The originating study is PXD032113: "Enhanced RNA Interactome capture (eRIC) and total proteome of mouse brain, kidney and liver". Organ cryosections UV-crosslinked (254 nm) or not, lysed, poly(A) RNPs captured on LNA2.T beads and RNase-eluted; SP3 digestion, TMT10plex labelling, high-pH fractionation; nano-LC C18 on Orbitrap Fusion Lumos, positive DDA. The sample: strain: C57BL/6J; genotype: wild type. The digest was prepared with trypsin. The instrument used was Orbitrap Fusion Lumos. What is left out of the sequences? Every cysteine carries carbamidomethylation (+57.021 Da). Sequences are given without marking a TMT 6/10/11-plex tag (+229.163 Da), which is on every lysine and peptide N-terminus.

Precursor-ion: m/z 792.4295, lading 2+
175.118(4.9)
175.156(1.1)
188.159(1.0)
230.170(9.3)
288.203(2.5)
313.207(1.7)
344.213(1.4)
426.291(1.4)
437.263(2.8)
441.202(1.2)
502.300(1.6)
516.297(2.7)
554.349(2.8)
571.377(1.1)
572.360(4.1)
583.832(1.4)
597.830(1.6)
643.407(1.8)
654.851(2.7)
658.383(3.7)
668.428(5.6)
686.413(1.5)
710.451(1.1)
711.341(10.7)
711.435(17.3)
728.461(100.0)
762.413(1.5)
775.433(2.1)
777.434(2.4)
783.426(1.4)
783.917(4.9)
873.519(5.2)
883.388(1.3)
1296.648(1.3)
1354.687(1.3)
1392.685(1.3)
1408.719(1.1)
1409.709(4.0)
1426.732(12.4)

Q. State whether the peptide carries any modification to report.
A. None to report.

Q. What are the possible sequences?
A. NKGDSAYNTR (confidence 0.99)

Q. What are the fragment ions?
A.
175.12 y1+
711.34 y6+
883.39 y8+
344.21 b1+
873.52 b4+
516.30 b6++
597.83 b7++
654.85 b8++
783.43 p-H2O++
783.92 p-NH3++
230.17 whole tag

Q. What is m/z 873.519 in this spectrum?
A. Ion b4+ is the peak at m/z 873.519: the first 4 residues (NKGD), charge 1+.